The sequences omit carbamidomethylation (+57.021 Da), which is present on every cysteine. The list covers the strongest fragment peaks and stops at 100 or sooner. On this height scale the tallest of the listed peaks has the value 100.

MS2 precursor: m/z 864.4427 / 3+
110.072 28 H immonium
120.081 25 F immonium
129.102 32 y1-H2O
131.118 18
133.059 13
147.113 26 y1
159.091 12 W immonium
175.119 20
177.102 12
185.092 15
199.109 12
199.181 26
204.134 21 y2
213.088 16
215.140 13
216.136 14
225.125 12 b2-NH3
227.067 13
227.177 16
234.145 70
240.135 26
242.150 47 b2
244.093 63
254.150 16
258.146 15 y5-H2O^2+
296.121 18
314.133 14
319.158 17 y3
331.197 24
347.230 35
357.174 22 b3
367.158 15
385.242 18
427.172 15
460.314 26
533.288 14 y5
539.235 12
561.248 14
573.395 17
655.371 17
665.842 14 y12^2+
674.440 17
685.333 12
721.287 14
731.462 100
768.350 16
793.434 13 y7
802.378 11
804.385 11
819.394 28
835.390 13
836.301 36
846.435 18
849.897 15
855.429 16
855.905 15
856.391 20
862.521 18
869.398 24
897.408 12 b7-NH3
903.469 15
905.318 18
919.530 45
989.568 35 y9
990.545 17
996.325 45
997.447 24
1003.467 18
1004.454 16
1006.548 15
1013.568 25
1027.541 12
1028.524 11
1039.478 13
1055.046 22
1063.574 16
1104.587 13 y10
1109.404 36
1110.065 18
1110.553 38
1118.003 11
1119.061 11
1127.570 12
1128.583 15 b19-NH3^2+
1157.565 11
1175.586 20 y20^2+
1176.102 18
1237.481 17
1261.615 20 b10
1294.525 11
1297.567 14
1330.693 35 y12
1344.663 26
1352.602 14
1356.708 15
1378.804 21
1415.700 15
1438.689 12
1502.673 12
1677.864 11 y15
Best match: LQDQDWKPLHPEDPVFLTLDGK - high
Precursor mass error: -0.2 ppm
Matched intensity: 22%
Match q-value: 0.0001
Protein: Aspartoacylase (ASPA, P46446)
Protein's organism: Bos taurus
Stretches of unproven order: L1-Q2, Q4-K7, P8-H10, P11-E12, P14-V15, F16-L17, T18-L19
Looks chimeric with: KESESCDCLQGFQLTHSLGGGTGSGMGTLLISK/4 at m/z 864.67, with y2 (234.145), b5 (561.248), y5 (573.395), y6 (674.440), y7 (731.462), b7 (836.301), y10 (1006.548), y11 (1063.574), b10 (1237.481)

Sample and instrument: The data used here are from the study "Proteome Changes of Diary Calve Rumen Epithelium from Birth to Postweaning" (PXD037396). Sampled organism(s): Bos taurus. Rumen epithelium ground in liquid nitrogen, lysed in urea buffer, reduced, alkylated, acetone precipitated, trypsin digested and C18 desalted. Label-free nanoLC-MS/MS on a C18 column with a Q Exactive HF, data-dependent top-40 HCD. Experimental condition: strain: Holstein; material: rumen epithelium. Digestion: trypsin. How were the spectra acquired? On Q Exactive HF, using HCD.